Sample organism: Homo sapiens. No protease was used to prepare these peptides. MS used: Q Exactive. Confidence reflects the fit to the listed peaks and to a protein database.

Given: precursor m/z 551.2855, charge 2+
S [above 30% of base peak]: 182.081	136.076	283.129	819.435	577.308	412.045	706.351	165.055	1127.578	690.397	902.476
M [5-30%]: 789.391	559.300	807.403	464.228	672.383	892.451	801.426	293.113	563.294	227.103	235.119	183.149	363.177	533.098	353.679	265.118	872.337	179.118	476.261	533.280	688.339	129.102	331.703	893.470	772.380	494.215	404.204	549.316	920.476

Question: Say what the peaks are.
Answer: {"136.076": "immonium Y", "182.081": "y(1)", "183.149": "a(2)", "265.118": "y(2)-18", "283.129": "y(2)", "363.177": "int(PQH)", "464.228": "int(PQHT)", "476.261": "b(4)", "549.316": "a(5)", "559.300": "b(5)-18", "577.308": "b(5)", "672.383": "b(6)-18", "690.397": "b(6)", "706.351": "int(PQHTIE)", "801.426": "b(7)-18", "819.435": "b(7)", "902.476": "b(8)-18", "920.476": "b(8)"}

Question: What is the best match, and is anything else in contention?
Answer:
- LPQHTIETY, 0.99